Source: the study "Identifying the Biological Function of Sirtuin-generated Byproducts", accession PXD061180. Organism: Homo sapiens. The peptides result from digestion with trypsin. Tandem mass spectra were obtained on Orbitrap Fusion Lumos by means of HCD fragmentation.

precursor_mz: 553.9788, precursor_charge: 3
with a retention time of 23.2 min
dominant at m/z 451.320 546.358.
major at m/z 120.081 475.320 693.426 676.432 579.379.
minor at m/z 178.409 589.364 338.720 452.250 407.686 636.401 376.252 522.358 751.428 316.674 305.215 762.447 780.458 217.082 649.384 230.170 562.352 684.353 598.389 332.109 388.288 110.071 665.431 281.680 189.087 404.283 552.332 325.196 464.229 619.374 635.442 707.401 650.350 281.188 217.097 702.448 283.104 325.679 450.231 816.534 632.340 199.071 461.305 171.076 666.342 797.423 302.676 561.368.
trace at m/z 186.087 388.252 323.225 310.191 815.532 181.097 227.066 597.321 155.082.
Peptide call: (tmtpro)-AVAFSEDGQK(tmtpro), 99%
PTMs: a TMTpro tag on the N-terminus and a TMTpro tag on K10; Formula: C61[13C]14H120N14[15N]4O23; Calculated mass: 1658.9125 Da; Precursor error: +1.3 ppm; Share of listed intensity explained: 57%; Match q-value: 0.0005; Protein: WD repeat-containing protein 55 (WDR55, Q9H6Y2); Organism: Homo sapiens; Precursor neutral mass: 1658.915 Da; Residues whose order the peaks leave open: none
Assigned peaks:
120.081 F immonium
186.087 internal-GQ
189.087 internal-SE-CO
199.071 internal-SE-H2O
217.082 internal-SE
281.680 y2-NH3++
305.215 tag ion
310.191 y3-NH3++
332.109 internal-SED
376.252 b1+
451.320 y1+
475.320 b2+
546.358 b3+
561.368 y2-H2O+
562.352 y2-NH3+
579.379 y2+
619.374 y3-NH3+
636.401 y3+
665.431 a4+
693.426 b4+
751.428 y4+
762.447 b5-H2O+
780.458 b5+